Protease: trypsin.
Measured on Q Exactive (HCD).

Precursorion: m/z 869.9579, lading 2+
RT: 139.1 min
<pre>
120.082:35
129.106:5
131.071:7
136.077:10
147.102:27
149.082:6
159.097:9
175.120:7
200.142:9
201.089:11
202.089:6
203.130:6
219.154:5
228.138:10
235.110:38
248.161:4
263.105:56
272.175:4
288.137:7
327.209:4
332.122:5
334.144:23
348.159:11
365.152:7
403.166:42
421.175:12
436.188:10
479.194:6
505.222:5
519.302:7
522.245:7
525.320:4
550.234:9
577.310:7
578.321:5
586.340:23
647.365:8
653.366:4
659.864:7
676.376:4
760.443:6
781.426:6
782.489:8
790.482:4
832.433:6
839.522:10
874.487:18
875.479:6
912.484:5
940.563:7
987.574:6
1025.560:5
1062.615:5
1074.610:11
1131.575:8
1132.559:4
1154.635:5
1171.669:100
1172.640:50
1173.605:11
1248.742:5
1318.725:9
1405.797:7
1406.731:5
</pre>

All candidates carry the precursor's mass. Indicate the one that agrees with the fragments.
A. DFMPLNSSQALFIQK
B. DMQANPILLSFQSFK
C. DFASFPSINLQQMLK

C: DFASFPSINLQQMLK. Matched fragment ions of the b and y series: 1 for A, 1 for B and 13 for C.

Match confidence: 99%
Fragment assignments:
immonium F 120.082
internal IN-CO 200.142
internal IN 228.138
a(2) 235.110
b(2) 263.105
b(3) 334.144
b(4)-H2O 403.166
b(4) 421.175
y(4) 519.302
b(5)-H2O 550.234
y(10)++ 586.340
y(5) 647.365
internal PSINLQ 653.366
y(11)++ 659.864
y(6) 760.443
y(7) 874.487
y(8) 987.574
y(9) 1074.610
y(10)-NH3 1154.635
y(10) 1171.669
y(11) 1318.725